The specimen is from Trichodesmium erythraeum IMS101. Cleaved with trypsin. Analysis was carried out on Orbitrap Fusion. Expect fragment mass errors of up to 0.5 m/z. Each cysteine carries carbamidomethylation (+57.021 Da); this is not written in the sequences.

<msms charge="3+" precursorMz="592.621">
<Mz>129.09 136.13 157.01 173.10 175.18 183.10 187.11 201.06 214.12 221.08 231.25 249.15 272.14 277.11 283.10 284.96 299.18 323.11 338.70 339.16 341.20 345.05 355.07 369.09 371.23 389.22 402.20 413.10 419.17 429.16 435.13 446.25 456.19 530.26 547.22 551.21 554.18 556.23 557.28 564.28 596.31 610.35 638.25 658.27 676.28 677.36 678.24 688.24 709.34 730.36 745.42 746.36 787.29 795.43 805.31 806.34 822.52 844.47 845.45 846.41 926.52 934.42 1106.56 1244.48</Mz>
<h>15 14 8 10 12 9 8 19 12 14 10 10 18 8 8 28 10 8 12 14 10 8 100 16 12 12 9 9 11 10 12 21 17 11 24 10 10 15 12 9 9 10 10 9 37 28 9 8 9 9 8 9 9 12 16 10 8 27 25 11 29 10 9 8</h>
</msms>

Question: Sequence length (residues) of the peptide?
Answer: Residue count: 15.

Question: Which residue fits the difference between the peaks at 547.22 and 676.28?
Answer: The interval measures 129.06 and matches glutamate (E), residue mass 129.04.

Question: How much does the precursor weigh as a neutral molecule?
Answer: Neutral mass = 3 × (m/z − 1.00728) = 1774.841 Da.

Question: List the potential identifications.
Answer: ISALFYEFEETGQNK
Certainty: confident

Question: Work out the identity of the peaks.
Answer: {"y3 +QNK": 389.22, "y4 +G": 446.25, "y5 +T": 547.22, "y6 +E": 676.28, "y6++": 338.70, "y7 +E": 805.31, "y10 +YEF": 1244.48, "b2 +IS": 201.06, "b3 +A": 272.14, "b9++": 551.21, "y1-H2O": 129.09, "y4-NH3": 429.16, "y5-NH3": 530.26, "y6-H2O": 658.27, "y8-H2O": 934.42, "b2-H2O": 183.10, "a2": 173.10, "Imm-Y": 136.13, "y7 13C": 806.34}

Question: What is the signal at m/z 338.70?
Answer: The signal at m/z 338.70 corresponds to y6++, namely the last 6 residues (ETGQNK), charge 2+.

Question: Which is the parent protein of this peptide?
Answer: Metal-dependent phosphohydrolase (Tery_0244, Q119U4), residues 206 to 220.

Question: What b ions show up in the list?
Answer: b2, b3 and b9.

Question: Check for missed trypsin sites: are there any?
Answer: None.